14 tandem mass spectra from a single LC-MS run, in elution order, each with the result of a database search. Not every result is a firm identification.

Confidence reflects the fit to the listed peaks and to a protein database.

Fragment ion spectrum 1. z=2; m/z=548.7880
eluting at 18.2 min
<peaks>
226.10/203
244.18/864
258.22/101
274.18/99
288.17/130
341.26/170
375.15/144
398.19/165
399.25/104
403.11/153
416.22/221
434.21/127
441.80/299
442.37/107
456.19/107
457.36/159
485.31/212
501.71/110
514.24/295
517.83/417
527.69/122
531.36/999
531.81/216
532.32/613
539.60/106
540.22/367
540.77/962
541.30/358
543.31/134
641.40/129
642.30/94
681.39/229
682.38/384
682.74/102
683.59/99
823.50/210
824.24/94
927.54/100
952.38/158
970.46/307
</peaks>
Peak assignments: y4 = 456.19; y6 +PQ = 681.39; b3 +AVS = 258.22; b5 +SA = 416.22; b7 +PQ = 641.40; b5-H2O = 398.19; y6^2 or y3-H2O = 341.26; precursor-H2O^2 = 540.22; precursor-NH3^2 = 540.77
Top hit: AVSSAPQPSPR, good, 90%
Explained intensity: 25%
Measured neutral mass: 1095.561 Da

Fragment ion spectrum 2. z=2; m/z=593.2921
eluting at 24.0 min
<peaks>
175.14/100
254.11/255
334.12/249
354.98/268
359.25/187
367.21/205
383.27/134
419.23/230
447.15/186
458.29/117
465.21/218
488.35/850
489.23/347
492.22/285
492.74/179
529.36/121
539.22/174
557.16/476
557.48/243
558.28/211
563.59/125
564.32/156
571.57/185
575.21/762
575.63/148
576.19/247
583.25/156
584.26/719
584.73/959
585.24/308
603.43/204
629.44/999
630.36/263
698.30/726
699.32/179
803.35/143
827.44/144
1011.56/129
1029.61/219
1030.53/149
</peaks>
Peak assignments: y1 +R = 175.14; y3 +LA = 359.25; y4 +E = 488.35; y5 +D = 603.43; y7 +AE = 803.35; y9 +PE = 1029.61; b2 +RP = 254.11; b3 +E = 383.27; b5 +AE = 583.25; b6 +D = 698.30; b7 +E = 827.44; b9 +LA = 1011.56; precursor-H2O^2 = 584.73; y4 M+1 = 489.23; b6 M+1 = 699.32; y9 M+1 = 1030.53
Top hit: RPEAEDELAR, firm, 99%
Explained intensity: 41%
Measured neutral mass: 1184.570 Da

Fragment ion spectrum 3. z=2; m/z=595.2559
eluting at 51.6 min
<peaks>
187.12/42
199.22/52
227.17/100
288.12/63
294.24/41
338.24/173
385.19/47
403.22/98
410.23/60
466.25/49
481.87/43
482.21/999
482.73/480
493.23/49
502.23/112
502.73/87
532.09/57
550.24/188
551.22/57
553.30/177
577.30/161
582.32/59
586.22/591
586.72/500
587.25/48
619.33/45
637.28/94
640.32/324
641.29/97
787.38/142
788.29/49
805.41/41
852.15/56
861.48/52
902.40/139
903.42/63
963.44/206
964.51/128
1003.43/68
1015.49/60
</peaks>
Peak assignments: y2 +YR = 338.24; y3 +Q = 466.25; y4 +S = 553.30; y5 +S = 640.32; y6 +F = 787.38; y7 +D = 902.40; y8 +T = 1003.43; y8^2 = 502.23; b2 +DA = 187.12; b3 +T = 288.12; b4 +D = 403.22; b5 +F = 550.24; b6 +S = 637.28; b9 +SQY = 1015.49; y8-H2O^2 = 493.23; b4-H2O = 385.19; b5-H2O = 532.09; b6-H2O = 619.33; precursor-H2O^2 = 586.22; b5 M+1 = 551.22; y5 M+1 = 641.29; y6 M+1 = 788.29; y7 M+1 = 903.42
Top hit: DATDFSSQYR, firm, 99%
Explained intensity: 47%
Measured neutral mass: 1188.497 Da

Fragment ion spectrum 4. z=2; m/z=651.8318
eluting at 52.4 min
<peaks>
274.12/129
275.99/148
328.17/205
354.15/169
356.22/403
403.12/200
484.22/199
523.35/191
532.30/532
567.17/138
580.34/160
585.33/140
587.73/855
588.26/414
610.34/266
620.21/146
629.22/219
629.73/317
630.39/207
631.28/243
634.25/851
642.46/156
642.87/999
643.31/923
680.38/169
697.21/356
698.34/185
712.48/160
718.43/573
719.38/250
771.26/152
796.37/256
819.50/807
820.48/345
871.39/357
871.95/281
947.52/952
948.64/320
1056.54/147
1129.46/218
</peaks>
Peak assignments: y2 +VR = 274.12; y3 +E = 403.12; y4 +E = 532.30; y5 +V = 631.28; y6 +S = 718.43; y7 +T = 819.50; y8 +Q = 947.52; y11^2 +GGL = 587.73; b5 = 356.22; b6 +Q = 484.22; b7 +T = 585.33; a5 = 328.17; precursor-H2O^2 = 642.87; y6 M+1 = 719.38; y7 M+1 = 820.48; y8 M+1 = 948.64
Top hit: GAGGLQTSVEEVR, firm, 99%
Explained intensity: 52%
Measured neutral mass: 1301.649 Da

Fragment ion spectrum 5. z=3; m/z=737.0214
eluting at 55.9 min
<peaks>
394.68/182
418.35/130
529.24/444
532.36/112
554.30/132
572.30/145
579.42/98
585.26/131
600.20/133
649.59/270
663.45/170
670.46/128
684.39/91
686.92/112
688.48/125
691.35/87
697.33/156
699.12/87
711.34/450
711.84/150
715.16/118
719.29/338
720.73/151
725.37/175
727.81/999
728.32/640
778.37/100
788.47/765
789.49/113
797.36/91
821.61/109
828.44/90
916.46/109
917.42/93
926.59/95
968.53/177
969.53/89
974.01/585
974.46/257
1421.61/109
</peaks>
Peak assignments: y4 = 418.35; y7 +SEG = 691.35; y8 +P = 788.47; y8^2 = 394.68; y12^2 = 585.26; y13^2 +R = 663.45; y16^2 +DQS = 828.44; y18^2 +YQ = 974.01; b4 = 554.30; b6 +DQ = 797.36; b12 = 1421.61; b12^2 = 711.34; y8 M+1 = 789.49
Top hit: YVYQDQSRPNGIPSEGVSGR, good, 90%
Explained intensity: 36%
Measured neutral mass: 2208.042 Da

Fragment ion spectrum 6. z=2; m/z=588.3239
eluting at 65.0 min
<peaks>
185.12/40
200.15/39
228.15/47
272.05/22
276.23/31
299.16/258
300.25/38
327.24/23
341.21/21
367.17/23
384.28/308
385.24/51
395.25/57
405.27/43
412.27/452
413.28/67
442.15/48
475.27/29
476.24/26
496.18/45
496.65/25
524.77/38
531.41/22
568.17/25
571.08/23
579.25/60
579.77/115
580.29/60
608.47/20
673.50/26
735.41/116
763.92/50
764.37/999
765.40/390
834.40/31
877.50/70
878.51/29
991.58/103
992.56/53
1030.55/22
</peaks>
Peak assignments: y2 +TR = 276.23; y3 +E = 405.27; y4 +Y = 568.17; y6 +PV = 764.37; y7 +L = 877.50; y8 +N = 991.58; b2 +LA = 185.12; b3 +N = 299.16; b4 +L = 412.27; b6 +PV = 608.47; b4-NH3 = 395.25; a4 = 384.28; b4 M+1 = 413.28; y6 M+1 = 765.40; y7 M+1 = 878.51; y8 M+1 = 992.56
Top hit: LANLPVYETR, firm, 99%
Explained intensity: 75%
Measured neutral mass: 1174.633 Da

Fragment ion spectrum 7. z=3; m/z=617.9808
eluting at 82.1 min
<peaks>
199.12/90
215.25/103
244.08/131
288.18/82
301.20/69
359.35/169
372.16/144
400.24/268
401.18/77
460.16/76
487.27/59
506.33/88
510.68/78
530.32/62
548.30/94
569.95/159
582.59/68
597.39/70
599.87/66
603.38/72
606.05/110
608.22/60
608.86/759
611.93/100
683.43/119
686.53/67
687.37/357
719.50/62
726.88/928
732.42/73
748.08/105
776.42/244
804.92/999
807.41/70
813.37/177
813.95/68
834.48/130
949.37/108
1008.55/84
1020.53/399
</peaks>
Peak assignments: y4 = 506.33; y6 +PE = 732.42; y12^2 = 683.43; y13^2 +S = 726.88; y14^2 +V = 776.42; y15^2 +G = 804.92; b3 +SGV = 244.08; b4 +G = 301.20; b5 +V = 400.24; b6 +S = 487.27; b8-H2O = 687.37; a5 = 372.16; b5 M+1 = 401.18
Top hit: SGVGVSSMGVMKPELVM(+15.99)K, fair, 70% / SGVGVSSMGVM(+15.99)KPELVMK, speculative, 15%
Measured neutral mass: 1850.921 Da

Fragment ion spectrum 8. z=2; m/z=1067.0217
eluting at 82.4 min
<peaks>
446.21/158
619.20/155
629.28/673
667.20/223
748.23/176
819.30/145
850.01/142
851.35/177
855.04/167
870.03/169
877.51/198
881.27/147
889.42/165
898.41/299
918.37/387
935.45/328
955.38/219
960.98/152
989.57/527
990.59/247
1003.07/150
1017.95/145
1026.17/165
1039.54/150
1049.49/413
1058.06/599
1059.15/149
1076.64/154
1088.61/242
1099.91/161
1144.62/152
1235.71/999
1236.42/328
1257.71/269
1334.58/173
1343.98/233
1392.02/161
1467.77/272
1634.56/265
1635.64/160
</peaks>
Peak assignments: y6 = 629.28; y10 = 989.57; y11 +V = 1088.61; y12 +F = 1235.71; y13 +V = 1334.58; y17 = 1634.56; b10 = 898.41; b12 +FV = 1144.62; b10-NH3 = 881.27; precursor-H2O^2 = 1058.06; y10 M+1 = 990.59; y17 M+1 = 1635.64
Top hit: AISNLDGGAVFVSDASPSPSNK, good, 90%
Explained intensity: 44%
Measured neutral mass: 2132.029 Da

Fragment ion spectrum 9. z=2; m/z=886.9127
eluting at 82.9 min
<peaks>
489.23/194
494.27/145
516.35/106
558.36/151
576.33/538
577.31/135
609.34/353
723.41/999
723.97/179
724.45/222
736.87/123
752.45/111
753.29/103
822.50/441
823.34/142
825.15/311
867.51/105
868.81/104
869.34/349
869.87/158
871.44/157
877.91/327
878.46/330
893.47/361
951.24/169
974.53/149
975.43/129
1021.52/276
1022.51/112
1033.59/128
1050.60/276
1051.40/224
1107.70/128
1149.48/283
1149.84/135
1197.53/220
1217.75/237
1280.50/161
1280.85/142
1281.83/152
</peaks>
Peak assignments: y4 = 489.23; y5 +S = 576.33; y6 +F = 723.41; y7 +V = 822.50; y8 +A = 893.47; y9 +Q = 1021.52; y10 +Q = 1149.48; y11 +M = 1280.50; b6 = 752.45; b9 +QAV = 1050.60; b10 +F = 1197.53; y5-H2O = 558.36; precursor-H2O^2 = 877.91; y5 M+1 = 577.31; y7 M+1 = 823.34; y9 M+1 = 1022.51; b9 M+1 = 1051.40
Top hit: YSELMQQAVFSNEAR, firm, 99%
Explained intensity: 55%
Measured neutral mass: 1771.811 Da

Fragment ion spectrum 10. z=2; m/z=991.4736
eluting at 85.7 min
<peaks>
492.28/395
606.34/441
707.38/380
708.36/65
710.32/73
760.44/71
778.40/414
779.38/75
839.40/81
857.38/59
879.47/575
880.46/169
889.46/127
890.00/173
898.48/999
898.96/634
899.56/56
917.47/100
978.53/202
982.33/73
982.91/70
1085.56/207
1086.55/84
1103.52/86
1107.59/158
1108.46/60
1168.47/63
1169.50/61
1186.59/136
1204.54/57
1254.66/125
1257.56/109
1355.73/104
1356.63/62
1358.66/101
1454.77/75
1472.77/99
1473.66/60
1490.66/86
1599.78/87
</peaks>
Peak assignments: y4 = 492.28; y5 +N = 606.34; y6 +T = 707.38; y7 +A = 778.40; y8 +T = 879.47; y9 +V = 978.53; y10 +E = 1107.59; y11 +F = 1254.66; y12 +T = 1355.73; y14 +DE = 1599.78; y16^2 +PV = 898.48; b10 = 1103.52; b11 +T = 1204.54; b14 +ATN = 1490.66; y7-H2O = 760.44; y16-H2O^2 = 889.46; b7-H2O = 710.32; b8-H2O = 857.38; b10-H2O = 1085.56; b11-H2O = 1186.59; b12-H2O = 1257.56; b13-H2O = 1358.66; b14-H2O = 1472.77; y6 M+1 = 708.36; y7 M+1 = 779.38; y8 M+1 = 880.46; b10-H2O M+1 = 1086.55; y10 M+1 = 1108.46; y12 M+1 = 1356.63
Top hit: SVPVDETFEVTATNPYGR, firm, 99%
Explained intensity: 80%
Measured neutral mass: 1980.933 Da

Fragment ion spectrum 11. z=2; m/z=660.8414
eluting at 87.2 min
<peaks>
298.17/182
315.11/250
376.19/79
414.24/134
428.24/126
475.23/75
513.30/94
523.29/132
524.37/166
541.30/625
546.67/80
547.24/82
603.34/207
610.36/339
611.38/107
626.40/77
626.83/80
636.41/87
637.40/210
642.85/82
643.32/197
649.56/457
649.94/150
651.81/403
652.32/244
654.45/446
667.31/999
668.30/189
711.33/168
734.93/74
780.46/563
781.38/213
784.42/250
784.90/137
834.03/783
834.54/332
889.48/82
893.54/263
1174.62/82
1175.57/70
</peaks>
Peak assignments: y4 = 376.19; y6 +SM(+15.99) = 610.36; y7 +G = 667.31; y8 +I = 780.46; y9 +L = 893.54; y12^2 +LAQ = 603.34; b4 = 428.24; b5 +L = 541.30; b6 +I = 654.45; b7 +G = 711.33; b12 = 1174.62; b5-NH3 = 524.37; b6-H2O = 636.41; b6-NH3 = 637.40; a5 = 513.30; a6 = 626.40; y5 or b5-H2O = 523.29; precursor-H2O^2 = 651.81; y6 M+1 = 611.38; y7 M+1 = 668.30; y8 M+1 = 781.38; b12 M+1 = 1175.57
Top hit: DLAQLIGSM(+15.99)TGAK, firm, 99%
Explained intensity: 61%
Measured neutral mass: 1319.668 Da

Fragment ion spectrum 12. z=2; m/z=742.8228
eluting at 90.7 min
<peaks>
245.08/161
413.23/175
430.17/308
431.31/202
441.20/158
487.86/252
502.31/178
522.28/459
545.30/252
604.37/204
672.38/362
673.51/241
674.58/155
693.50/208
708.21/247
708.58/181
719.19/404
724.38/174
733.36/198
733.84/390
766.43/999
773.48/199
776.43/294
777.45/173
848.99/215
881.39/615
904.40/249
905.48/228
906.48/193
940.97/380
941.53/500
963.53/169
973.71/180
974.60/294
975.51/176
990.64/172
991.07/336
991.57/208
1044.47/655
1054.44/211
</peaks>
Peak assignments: y4 = 522.28; y6 +PF = 766.43; y7 +D = 881.39; y8 +Y = 1044.47; b4 = 441.20; b6 +YD = 719.19; b8 +PF = 963.53; y2-NH3 = 245.08; a4 = 413.23; b5 or y9^2 = 604.37; precursor-H2O^2 = 733.84
Top hit: GYGYYDPFPYSR, good, 90%
Explained intensity: 39%
Measured neutral mass: 1483.631 Da

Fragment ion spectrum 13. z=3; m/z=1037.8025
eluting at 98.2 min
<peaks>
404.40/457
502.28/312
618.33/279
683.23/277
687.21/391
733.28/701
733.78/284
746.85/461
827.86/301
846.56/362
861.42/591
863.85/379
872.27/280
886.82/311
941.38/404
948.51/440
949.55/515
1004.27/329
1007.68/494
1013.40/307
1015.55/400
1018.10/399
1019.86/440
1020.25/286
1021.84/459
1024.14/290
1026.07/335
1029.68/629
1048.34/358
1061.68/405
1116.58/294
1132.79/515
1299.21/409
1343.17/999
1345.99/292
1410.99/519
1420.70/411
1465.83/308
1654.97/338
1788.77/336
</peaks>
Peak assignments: y3 +QTR = 404.40; y5 +TL = 618.33; y7 +DQ = 861.42; y8 +S = 948.51; y9 +L = 1061.68; y10 +A = 1132.79; y12 +C(+57.02)Q = 1420.70; y14 +YA = 1654.97; y14^2 = 827.86; y15^2 +A = 863.85; b10 = 1048.34; b16^2 = 846.56; b19^2 +C(+57.02)QA = 1026.07; b25-H2O^2 = 1345.99
Top hit: QASDC(+57.02)AETNAPLQAYAC(+57.02)QALSDQTLQTR, good, 90%
Explained intensity: 34%
Measured neutral mass: 3110.386 Da

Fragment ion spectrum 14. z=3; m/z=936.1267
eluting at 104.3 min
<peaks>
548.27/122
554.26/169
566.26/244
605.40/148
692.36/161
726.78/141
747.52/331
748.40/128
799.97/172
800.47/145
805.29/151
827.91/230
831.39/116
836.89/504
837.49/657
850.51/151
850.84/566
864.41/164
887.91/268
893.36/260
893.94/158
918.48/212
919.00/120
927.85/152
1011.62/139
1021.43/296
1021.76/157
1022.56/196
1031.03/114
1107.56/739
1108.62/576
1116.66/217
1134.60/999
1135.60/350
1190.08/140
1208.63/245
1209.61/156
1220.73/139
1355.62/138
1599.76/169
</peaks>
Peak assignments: y6 = 692.36; y10 = 1107.56; y10^2 = 554.26; y11 +T = 1208.63; y12 +F = 1355.62; y15^2 +PGY = 836.89; y16^2 +L = 893.36; b11 = 1021.43; b12 +L = 1134.60; b15^2 +PGY = 726.78; b16^2 +F = 799.97; b17^2 +T = 850.84; b19^2 +PG = 927.85; y15-H2O^2 = 827.91; b12-H2O = 1116.66; b19-H2O^2 = 918.48; y10 M+1 = 1108.62; b12 M+1 = 1135.60; y11 M+1 = 1209.61
Top hit: AVAAAAGC(+57.02)HIVLPGYFTPGNM(+15.99)GFAELR, good, 90%
Explained intensity: 61%
Measured neutral mass: 2805.358 Da

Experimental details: The sample comes from Prymnesium parvum. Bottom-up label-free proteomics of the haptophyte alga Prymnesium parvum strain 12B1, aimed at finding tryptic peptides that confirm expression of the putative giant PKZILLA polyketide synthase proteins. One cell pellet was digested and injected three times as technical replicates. Experimental condition: strain: 12B1; material: lyophilized cell pellet; extract: tryptic peptides (urea/SDS lysate). Digestion of the proteins employed trypsin. These are CID spectra acquired on Orbitrap Fusion. Expect fragment mass errors of up to 0.5 m/z.